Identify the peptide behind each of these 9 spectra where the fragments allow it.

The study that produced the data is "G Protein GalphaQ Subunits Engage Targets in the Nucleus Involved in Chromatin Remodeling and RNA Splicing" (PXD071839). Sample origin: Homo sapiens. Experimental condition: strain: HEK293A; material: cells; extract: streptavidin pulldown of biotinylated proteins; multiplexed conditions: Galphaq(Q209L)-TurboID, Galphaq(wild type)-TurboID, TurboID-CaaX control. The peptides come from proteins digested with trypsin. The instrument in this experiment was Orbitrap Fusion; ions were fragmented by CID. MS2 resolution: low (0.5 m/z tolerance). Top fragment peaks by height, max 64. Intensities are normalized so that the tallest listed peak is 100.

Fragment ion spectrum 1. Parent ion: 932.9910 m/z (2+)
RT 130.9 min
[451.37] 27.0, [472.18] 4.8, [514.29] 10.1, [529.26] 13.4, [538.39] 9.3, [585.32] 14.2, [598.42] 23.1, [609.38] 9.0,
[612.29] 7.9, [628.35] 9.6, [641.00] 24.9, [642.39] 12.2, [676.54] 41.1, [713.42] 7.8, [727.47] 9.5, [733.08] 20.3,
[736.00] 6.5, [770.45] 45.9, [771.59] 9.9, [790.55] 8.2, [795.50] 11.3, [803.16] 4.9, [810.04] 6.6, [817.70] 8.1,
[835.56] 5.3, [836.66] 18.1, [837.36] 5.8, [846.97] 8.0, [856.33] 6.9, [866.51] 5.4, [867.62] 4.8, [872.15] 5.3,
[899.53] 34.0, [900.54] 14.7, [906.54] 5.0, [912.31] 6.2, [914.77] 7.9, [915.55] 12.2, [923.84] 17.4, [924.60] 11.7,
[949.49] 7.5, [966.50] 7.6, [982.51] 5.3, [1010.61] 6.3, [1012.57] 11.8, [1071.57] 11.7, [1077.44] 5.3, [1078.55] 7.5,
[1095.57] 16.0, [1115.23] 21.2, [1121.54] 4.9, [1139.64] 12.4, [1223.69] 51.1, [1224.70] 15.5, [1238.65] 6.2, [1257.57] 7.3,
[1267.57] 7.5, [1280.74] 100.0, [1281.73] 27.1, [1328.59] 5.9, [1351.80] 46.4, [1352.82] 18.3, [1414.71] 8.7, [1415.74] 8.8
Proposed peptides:
1. GDLDIAGPNLEGDFK(+304.21) - 99%
Modified residues: a TMTpro tag on K15
Theoretical neutral mass: 1863.9539 Da
Share of listed intensity explained: 72%
Fragment ions:
451.37 → y1
598.42 → y2
713.42 → y3
770.45 → y4
899.53 → y5
1012.57 → y6
1223.69 → y8
612.29 → y8(2+)
1280.74 → y9
641.00 → y9(2+)
1351.80 → y10
676.54 → y10(2+)
733.08 → y11(2+)
790.55 → y12(2+)
846.97 → y13(2+)
514.29 → b5
585.32 → b6
642.39 → b7
966.50 → b10
1095.57 → b11
1267.57 → b13
1414.71 → b14
835.56 → b9-H2O
949.49 → b10-NH3
1077.44 → b11-H2O
1078.55 → b11-NH3
923.84 → parent-H2O(2+)
771.59 → y4 iso1
900.54 → y5 iso1
1224.70 → y8 iso1
1281.73 → y9 iso1
1352.82 → y10 iso1
1415.74 → b14 iso1

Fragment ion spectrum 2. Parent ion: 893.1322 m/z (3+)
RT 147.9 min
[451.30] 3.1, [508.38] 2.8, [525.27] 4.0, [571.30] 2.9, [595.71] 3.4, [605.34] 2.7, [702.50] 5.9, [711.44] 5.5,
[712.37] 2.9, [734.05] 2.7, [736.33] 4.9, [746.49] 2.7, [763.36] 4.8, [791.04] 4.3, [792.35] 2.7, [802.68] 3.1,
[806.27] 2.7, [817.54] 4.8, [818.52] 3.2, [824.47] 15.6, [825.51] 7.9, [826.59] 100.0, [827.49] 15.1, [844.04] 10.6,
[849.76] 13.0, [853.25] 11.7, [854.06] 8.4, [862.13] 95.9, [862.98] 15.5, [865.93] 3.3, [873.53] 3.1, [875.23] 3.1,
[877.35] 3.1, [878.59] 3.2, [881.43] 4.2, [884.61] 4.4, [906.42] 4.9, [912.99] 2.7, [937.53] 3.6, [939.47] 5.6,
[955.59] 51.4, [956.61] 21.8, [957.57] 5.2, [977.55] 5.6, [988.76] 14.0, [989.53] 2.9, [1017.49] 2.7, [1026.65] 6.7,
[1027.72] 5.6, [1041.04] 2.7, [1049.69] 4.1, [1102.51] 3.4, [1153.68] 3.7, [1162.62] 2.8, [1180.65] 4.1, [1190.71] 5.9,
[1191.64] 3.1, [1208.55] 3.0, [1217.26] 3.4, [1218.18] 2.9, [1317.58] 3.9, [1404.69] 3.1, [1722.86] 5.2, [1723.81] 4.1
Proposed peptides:
1. (+304.21)-NVSTGDVNVEM(+15.99)NAAPGVDLTQLL - 90%
Modified residues: a TMTpro tag on the N-terminus and oxidation on M11
Theoretical neutral mass: 2676.3601 Da
Share of listed intensity explained: 62%
Termini: one end was not made by the enzyme
Fragment ions:
702.50 → y6
955.59 → y9
1026.65 → y10
605.34 → b3
878.59 → b6
977.55 → b7
1190.71 → b9
734.05 → b11(2+)
791.04 → b12(2+)
826.59 → b13(2+)
1722.86 → b14
862.13 → b14(2+)
988.76 → b17(2+)
1217.26 → b21(2+)
937.53 → y9-H2O
746.49 → b5-NH3
817.54 → b13-H2O(2+)
853.25 → b14-H2O(2+)
956.61 → y9 iso1
1191.64 → b9 iso1
1723.81 → b14 iso1

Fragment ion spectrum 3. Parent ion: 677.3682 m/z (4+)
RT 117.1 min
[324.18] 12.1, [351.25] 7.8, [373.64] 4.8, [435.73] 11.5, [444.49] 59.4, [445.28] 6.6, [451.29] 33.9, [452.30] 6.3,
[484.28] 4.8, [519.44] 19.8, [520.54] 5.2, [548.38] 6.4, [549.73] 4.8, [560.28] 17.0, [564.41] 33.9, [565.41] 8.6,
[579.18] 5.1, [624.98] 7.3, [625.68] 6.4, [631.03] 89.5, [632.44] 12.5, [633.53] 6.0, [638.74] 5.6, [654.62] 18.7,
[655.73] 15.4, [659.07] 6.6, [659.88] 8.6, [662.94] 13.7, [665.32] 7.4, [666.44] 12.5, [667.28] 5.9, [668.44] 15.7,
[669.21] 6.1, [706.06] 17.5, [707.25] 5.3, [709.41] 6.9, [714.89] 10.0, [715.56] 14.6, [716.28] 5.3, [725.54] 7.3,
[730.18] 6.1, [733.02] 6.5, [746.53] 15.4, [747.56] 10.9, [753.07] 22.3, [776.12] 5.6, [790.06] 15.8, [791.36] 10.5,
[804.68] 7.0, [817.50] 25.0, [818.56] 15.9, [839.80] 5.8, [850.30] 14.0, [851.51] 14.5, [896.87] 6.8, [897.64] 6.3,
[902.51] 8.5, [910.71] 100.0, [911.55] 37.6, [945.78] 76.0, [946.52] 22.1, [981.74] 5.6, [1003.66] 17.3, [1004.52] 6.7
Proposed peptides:
1. (+304.21)-VDINAPDVEVH(+57.02)GPDWHLK(+304.21) - 50%
2. (+304.21)-VDINAPDVEVHGPD(+57.02)WHLK(+304.21) - 15%
3. (+304.21)-VDINAPDVE(+57.02)VHGPDWHLK(+304.21) - 5%
Fragment ions (first sequence):
451.29 → y1
564.41 → y2
351.25 → y3(2+)
444.49 → y4(2+)
725.54 → y9(2+)
790.06 → y10(2+)
560.28 → y11(3+)
945.78 → y13(2+)
631.03 → y13(3+)
654.62 → y14(3+)
519.44 → b2
632.44 → b3
746.53 → b4
817.50 → b5
776.12 → b11(2+)
804.68 → b12(2+)
910.71 → b14(2+)
1003.66 → b15(2+)
753.07 → b17(3+)
452.30 → y1 iso1
520.54 → b2 iso1
565.41 → y2 iso1
633.53 → b3 iso1
818.56 → b5 iso1

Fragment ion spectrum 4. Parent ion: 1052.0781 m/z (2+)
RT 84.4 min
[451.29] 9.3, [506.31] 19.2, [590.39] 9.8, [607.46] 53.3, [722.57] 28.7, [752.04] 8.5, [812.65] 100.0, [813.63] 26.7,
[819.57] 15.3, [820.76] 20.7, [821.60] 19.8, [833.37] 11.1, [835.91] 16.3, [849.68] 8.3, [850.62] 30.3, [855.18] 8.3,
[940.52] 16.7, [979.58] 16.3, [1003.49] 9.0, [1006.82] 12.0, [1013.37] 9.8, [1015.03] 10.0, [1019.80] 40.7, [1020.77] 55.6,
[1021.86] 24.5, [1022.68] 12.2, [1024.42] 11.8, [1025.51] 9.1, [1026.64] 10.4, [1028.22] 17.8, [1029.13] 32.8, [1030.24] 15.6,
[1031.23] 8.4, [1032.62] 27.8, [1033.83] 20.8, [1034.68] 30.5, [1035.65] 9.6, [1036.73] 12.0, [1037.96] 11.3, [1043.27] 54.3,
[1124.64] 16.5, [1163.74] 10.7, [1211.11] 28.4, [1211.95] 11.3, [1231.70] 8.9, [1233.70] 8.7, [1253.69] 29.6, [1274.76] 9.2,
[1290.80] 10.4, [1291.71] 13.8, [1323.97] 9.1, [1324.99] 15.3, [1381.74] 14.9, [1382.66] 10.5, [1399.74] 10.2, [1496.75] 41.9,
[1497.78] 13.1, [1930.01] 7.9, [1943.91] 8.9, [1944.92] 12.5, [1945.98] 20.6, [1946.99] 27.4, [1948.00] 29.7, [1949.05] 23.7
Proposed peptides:
1. (+304.21)-SQYEQLAEQN(+0.98)RK(+304.21) - 99%
Modified residues: a TMTpro tag on the N-terminus, deamidation on N10 and a TMTpro tag on K12
Theoretical neutral mass: 2102.1253 Da
Share of listed intensity explained: 42%
Fragment ions:
451.29 → y1
607.46 → y2
722.57 → y3
850.62 → y4
979.58 → y5
1163.74 → y7
1291.71 → y8
812.65 → b4
940.52 → b5
1124.64 → b7
1253.69 → b8
1381.74 → b9
1496.75 → b10
590.39 → y2-NH3
1032.62 → y6-H2O
1274.76 → y8-NH3
1043.27 → parent-H2O(2+)
813.63 → b4 iso1
1382.66 → b9 iso1
1497.78 → b10 iso1

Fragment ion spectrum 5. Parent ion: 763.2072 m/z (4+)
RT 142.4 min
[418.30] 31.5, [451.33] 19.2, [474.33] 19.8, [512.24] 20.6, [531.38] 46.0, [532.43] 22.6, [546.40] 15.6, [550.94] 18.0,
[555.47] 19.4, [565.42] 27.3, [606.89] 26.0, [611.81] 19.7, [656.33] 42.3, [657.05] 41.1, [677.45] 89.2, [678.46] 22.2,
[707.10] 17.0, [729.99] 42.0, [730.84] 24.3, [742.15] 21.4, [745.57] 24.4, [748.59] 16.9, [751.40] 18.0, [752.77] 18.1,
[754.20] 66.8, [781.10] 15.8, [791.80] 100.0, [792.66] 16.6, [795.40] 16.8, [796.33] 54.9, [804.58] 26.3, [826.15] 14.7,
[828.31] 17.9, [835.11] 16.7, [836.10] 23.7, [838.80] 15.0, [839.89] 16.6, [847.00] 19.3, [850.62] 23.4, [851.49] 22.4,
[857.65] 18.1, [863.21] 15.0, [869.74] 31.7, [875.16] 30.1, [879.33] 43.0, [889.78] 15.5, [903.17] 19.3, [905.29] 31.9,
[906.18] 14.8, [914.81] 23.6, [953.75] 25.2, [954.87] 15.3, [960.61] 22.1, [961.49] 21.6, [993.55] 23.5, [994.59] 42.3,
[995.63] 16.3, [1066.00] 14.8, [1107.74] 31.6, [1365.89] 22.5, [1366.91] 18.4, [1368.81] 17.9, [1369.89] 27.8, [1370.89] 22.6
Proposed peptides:
1. (+304.21)-MTYQSIAIVFGPTLLK(+304.21)PEK(+304.21) picked at isotope +1 - 90%
Modified residues: a TMTpro tag on the N-terminus, a TMTpro tag on K16 and a TMTpro tag on K19
Theoretical neutral mass: 3047.7915 Da
Share of listed intensity explained: 26%
Fragment ions:
451.33 → y1
677.45 → y3
555.47 → y4(2+)
796.33 → y9(2+)
531.38 → y9(3+)
869.74 → y10(2+)
828.31 → b4
656.33 → b9(2+)
729.99 → b10(2+)
857.65 → b13(2+)
905.29 → b14-H2O(2+)
678.46 → y3 iso1

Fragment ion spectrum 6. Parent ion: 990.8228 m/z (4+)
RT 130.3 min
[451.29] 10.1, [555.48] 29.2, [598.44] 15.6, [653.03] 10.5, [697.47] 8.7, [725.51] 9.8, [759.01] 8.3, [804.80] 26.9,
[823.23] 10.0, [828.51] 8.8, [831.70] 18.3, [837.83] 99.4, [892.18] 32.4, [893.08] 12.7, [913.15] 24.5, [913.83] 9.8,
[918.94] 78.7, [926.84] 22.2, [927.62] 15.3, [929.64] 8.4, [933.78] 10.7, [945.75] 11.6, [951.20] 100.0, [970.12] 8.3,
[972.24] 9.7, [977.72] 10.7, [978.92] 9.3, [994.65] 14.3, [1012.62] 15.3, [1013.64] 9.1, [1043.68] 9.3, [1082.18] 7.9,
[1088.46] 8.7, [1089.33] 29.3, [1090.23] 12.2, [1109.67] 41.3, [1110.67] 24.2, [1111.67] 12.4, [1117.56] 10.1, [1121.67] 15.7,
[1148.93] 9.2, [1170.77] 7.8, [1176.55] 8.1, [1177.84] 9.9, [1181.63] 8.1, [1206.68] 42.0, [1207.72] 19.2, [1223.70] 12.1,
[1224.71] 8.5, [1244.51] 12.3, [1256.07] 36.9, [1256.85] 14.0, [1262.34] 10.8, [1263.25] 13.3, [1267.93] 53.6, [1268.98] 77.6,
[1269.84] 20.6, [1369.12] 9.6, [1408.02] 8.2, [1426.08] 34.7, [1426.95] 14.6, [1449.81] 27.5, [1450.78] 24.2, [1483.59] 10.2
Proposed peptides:
1. (+304.21)-LVNSLYPDGSK(+304.21)PVK(+304.21)VPENPPSMVFK(+304.21) picked at isotope +1 - 55%
2. (+304.21)-LVNSLYPDGSK(+304.21)PVK(+304.21)VPEN(+0.98)PPSMVFK(+304.21) - 30%
3. (+304.21)-LVN(+0.98)SLYPDGSK(+304.21)PVK(+304.21)VPENPPSMVFK(+304.21) - 10%
Fragment ions (first sequence):
451.29 → y1
598.44 → y2
697.47 → y3
828.51 → y4
1012.62 → y6
1109.67 → y7
555.48 → y7(2+)
1223.70 → y8
1449.81 → y10
725.51 → y10(2+)
1089.33 → y14(2+)
918.94 → y17(3+)
1483.59 → y19(2+)
1181.63 → y24(3+)
994.65 → b6
1206.68 → b8
892.18 → b11(2+)
1256.07 → b15(2+)
837.83 → b15(3+)
1426.08 → b18(2+)
951.20 → b18(3+)
1121.67 → b23(3+)
1170.77 → b24(3+)
831.70 → b5 or b15-H2O(3+)
1013.64 → y6 iso1
1110.67 → y7 iso1
1207.72 → b8 iso1
1224.71 → y8 iso1
1450.78 → y10 iso1

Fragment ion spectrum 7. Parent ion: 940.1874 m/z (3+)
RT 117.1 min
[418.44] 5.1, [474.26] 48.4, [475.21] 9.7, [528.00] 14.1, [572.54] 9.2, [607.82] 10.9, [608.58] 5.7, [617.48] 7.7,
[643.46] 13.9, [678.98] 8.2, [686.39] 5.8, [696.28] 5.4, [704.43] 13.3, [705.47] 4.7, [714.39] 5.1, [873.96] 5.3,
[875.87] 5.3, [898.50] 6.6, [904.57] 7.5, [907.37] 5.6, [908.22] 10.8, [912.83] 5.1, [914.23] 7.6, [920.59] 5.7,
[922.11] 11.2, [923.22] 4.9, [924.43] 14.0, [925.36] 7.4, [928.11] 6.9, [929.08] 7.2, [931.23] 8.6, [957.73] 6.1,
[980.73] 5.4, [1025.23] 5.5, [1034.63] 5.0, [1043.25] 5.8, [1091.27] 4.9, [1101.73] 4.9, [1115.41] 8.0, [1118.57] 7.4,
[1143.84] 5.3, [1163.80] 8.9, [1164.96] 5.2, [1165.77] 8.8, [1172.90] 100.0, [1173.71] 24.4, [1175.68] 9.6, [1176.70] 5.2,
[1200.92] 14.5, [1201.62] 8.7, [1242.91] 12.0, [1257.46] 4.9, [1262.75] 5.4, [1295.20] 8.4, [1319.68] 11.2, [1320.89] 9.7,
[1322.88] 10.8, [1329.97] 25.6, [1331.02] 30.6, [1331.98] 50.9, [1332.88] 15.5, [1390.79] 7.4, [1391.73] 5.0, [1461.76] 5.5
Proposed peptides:
1. (+304.21)-LAGASPATVAAAAAAGSGPK(+304.21)DPMAR picked at isotope +1 - 99%
Modified residues: a TMTpro tag on the N-terminus and a TMTpro tag on K20
Theoretical neutral mass: 2816.5464 Da
Share of listed intensity explained: 46%
Fragment ions:
474.26 → y4
1118.57 → y7
1175.68 → y8
1262.75 → y9
1319.68 → y10
1390.79 → y11
1461.76 → y12
1200.92 → y24(2+)
418.44 → b1
617.48 → b4
704.43 → b5
1143.84 → b10
572.54 → b10(2+)
607.82 → b11(2+)
643.46 → b12(2+)
678.98 → b13(2+)
714.39 → b14(2+)
1115.41 → b20(2+)
1172.90 → b21(2+)
686.39 → b5-H2O
1163.80 → b21-H2O(2+)
475.21 → y4 iso1
705.47 → b5 iso1
1176.70 → y8 iso1
1391.73 → y11 iso1

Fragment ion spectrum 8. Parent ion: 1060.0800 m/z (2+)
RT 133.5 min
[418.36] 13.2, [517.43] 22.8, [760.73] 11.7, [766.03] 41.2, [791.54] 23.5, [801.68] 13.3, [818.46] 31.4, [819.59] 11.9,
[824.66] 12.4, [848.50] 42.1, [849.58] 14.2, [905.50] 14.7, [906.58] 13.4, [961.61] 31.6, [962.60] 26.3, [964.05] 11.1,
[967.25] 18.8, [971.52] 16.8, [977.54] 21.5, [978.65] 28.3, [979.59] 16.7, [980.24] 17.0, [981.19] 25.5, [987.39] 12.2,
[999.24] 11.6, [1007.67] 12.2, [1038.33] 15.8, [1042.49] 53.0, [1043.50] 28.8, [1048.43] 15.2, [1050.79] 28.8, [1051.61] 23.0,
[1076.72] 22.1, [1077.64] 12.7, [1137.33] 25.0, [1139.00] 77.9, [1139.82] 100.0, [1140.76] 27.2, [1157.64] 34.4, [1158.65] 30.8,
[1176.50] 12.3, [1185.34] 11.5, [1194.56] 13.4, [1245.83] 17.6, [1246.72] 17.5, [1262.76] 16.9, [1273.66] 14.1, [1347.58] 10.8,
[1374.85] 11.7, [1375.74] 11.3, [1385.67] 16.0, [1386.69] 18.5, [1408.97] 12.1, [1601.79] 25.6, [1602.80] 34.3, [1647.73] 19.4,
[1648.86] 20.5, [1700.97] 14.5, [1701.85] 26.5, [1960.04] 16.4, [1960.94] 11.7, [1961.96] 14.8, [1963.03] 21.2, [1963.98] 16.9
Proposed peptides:
1. (+304.21)-LVSELDDANLQVENVR picked at isotope +1 - 70%
2. (+304.21)-LVSELDDAN(+0.98)LQVENVR - 20%
3. (+304.21)-LVSELDDANLQVEN(+0.98)VR - 5%
Fragment ions (first sequence):
971.52 → y8
1042.49 → y9
1157.64 → y10
1385.67 → y12
801.68 → y14(2+)
1700.97 → y15
418.36 → b1
961.61 → b6
1076.72 → b7
1374.85 → b10
818.46 → a5
517.43 → b2 or y4
1601.79 → y14 or b12
1050.79 → parent-H2O(2+)
1043.50 → y9 iso1
1077.64 → b7 iso1
1158.65 → y10 iso1
1375.74 → b10 iso1

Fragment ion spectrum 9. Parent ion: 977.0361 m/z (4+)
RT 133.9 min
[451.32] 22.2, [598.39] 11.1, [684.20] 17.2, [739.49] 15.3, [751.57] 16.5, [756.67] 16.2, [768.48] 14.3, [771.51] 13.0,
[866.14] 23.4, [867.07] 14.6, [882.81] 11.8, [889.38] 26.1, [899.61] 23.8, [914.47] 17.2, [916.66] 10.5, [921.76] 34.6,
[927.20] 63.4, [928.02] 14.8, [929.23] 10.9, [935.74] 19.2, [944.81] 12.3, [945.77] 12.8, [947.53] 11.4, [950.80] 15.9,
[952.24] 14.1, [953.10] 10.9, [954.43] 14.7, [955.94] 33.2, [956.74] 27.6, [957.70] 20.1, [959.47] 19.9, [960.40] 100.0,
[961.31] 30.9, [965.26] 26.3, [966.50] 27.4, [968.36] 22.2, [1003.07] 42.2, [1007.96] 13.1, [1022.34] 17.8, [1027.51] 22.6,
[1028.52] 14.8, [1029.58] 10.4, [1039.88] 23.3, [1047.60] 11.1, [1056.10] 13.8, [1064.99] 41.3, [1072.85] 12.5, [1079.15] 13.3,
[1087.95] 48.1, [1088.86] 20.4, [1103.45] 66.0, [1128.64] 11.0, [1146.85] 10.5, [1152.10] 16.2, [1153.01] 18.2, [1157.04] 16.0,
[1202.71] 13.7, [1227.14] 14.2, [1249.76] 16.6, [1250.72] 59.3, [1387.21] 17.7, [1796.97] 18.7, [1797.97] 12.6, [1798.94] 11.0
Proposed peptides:
1. (+304.21)-SFEAPATINSASLHPEK(+304.21)EFLVAGGEDFK(+304.21) picked at isotope +1 - 95%
Modified residues: a TMTpro tag on the N-terminus, a TMTpro tag on K17 and a TMTpro tag on K28
Theoretical neutral mass: 3903.0876 Da
Share of listed intensity explained: 33%
Fragment ions:
451.32 → y1
598.39 → y2
899.61 → y5
1027.51 → y7
1087.95 → y14(2+)
771.51 → y15(3+)
966.50 → y21(3+)
1056.10 → y24(3+)
739.49 → b4
866.14 → b14(2+)
914.47 → b15(2+)
927.20 → b20(3+)
1064.99 → b25(3+)
1152.10 → b27(3+)
1250.72 → b18-H2O(2+)
889.38 → b19(3+) or b6-H2O
1028.52 → y7 iso1